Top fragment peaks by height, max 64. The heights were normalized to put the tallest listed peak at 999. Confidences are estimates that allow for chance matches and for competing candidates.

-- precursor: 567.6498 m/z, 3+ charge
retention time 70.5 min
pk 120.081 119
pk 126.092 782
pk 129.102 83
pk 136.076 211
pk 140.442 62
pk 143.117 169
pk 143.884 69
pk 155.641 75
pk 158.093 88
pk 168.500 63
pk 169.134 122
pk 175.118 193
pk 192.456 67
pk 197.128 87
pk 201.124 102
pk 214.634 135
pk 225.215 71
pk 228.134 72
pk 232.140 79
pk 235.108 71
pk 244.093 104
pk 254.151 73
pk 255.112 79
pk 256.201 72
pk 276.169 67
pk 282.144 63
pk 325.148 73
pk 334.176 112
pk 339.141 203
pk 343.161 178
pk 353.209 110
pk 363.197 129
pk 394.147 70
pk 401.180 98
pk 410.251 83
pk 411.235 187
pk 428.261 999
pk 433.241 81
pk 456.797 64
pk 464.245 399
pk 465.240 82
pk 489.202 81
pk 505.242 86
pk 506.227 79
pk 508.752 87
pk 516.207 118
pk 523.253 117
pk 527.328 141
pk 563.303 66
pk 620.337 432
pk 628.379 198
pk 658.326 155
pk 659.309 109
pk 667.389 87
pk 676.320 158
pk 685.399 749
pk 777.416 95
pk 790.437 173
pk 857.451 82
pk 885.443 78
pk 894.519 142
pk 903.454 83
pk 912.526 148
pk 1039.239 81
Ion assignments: 428.261 -> y4 | 126.092 -> immonium K(ac)-NH3 | 685.399 -> y7 | 136.076 -> immonium Y | 628.379 -> y6 | 175.118 -> y1 | 411.235 -> y4-NH3 | 343.161 -> b3 | 143.117 -> immonium K(ac) | 658.326 -> b5-H2O | 912.526 -> y10 | 894.519 -> y10-H2O | 527.328 -> y5 | 214.634 -> y4^2 | 169.134 -> int(VP-CO) | 334.176 -> int(YK[+42.0106]) | 659.309 -> b5-NH3 | 244.093 -> b2 | 201.124 -> int(TV) | 158.093 -> y1-NH3 | 197.128 -> int(VP) | 667.389 -> y7-H2O | 903.454 -> b8 | 410.251 -> y4-H2O | 433.241 -> int(VYK[+42.0106]) | 489.202 -> b4-NH3 | 506.227 -> b4 | 232.140 -> y2 | 885.443 -> b8-H2O | 254.151 -> int(PVG) | 325.148 -> b3-H2O | 228.134 -> int(IGG)
Matches: {"QDVYK[+42.0106]IGGIGTVPVGR": "very high, 99%"}
PTMs: acetylation on K5 | Elemental formula: C76H125N21O23 | Share of listed intensity explained: 62% | Bond coverage: 11 of 15 | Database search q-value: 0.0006 | Measured neutral mass: 1699.928 Da | Cleavage: one end was not made by the enzyme

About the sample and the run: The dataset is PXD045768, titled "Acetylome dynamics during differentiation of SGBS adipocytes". The sample analysed here came from Homo sapiens. Conditions of this sample: strain: SGBS; material: differentiating adipocytes (cells); treatment: adipogenic differentiation; extract: acetyl-lysine immunoaffinity enriched peptides. Peptides were generated by digestion with trypsin. Spectra were acquired on Q Exactive HF.